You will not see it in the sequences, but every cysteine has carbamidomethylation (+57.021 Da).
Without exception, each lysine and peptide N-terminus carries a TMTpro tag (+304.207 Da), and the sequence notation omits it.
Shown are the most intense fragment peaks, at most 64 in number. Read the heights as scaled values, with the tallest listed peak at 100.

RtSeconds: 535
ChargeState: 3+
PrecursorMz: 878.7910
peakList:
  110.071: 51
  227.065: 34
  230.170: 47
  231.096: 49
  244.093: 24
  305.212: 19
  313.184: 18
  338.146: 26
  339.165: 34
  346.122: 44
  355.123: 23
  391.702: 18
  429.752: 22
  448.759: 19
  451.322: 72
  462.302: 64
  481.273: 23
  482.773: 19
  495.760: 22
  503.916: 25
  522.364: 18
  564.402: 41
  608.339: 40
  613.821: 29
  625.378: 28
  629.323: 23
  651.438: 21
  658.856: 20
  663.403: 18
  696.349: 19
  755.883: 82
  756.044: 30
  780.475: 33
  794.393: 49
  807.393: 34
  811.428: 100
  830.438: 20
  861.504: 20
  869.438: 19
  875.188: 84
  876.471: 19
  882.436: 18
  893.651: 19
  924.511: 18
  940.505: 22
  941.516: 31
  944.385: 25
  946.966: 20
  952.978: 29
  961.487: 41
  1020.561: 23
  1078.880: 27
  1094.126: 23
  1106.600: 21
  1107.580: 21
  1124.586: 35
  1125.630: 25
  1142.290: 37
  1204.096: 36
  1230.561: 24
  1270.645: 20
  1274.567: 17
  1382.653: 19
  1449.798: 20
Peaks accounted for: 305.212 is intact tag, 313.184 is b2^2+, 346.122 is internal TED, 451.322 is y1, 462.302 is b1, 564.402 is y2, 608.339 is b2-17, 651.438 is y3, 755.883 is b10^2+, 780.475 is y4, 794.393 is b4-17, 811.428 is b4, 924.511 is b5, 940.505 is y5, 961.487 is y14-17^2+, 1106.600 is y7-18, 1107.580 is y7-17, 1124.586 is y7
Best hit: R(+0.98)YADLTEDQLPSCESLK
How sure: 90%
PTMs: citrullination on R1
Elemental formula: C101[13C]14H186N24[15N]4O39S
Share of listed intensity explained: 38%
Bond coverage: 10 of 16
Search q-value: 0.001
Precursor neutral mass: 2633.351 Da
Residues the ladder does not order: A3-D4, T6-L10, P11-S12

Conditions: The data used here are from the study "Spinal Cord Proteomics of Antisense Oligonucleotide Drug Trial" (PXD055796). The sample derives from Homo sapiens. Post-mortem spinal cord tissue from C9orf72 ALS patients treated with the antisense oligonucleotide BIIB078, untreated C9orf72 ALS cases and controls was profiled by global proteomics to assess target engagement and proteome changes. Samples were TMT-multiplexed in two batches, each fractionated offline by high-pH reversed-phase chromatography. Proteolytic enzyme: trypsin. The peptide ions were fragmented by HCD; the mass spectrometer was Orbitrap Astral.